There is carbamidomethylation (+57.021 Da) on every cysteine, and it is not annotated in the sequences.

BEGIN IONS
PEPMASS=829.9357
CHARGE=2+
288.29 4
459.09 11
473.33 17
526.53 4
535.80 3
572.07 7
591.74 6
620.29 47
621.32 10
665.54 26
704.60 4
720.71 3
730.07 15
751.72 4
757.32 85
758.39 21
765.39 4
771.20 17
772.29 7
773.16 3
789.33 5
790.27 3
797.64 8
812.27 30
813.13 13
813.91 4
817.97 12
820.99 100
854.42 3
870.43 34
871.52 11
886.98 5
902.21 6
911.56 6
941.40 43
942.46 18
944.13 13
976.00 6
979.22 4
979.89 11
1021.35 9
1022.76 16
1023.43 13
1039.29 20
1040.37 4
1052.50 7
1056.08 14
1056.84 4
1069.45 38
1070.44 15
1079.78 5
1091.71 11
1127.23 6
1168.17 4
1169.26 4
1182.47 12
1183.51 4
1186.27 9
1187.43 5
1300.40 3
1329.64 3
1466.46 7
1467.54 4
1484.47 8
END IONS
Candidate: EAEFLQALHFNAIR [very high, 99%]
Formula: C76H115N21O21 | Mass error: -0.5 ppm | Matched intensity: 70% | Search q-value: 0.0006 | Neutral mass: 1657.857 Da | Residues the ladder does not order: I13-R14
Interpreted peaks: y2 at 288.29; b4-H2O at 459.09; y4 at 473.33; b5-H2O at 572.07; y10(2+) at 591.74; y5 at 620.29; y5 iso1 at 621.32; y11(2+) at 665.54; y12(2+) at 730.07; y6 at 757.32; y6 iso1 at 758.39; y13(2+) at 765.39; b7-H2O at 771.20; b7 at 789.33; b7 iso1 at 790.27; precursor-H2O(2+) at 820.99; y7 at 870.43; y7 iso1 at 871.52; b8 at 902.21; y8 at 941.40; y8 iso1 at 942.46; b9-H2O at 1021.35; b9 at 1039.29; b9 iso1 at 1040.37; y9-NH3 at 1052.50; y9 at 1069.45; y9 iso1 at 1070.44; y10 at 1182.47; y10 iso1 at 1183.51; b11 at 1300.40; y11 at 1329.64

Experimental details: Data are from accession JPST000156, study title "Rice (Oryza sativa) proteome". Sample organism: Oryza sativa. The protease here was trypsin. Instrument = LTQ Orbitrap. Fragment masses are of low resolution, good to about 0.5 m/z.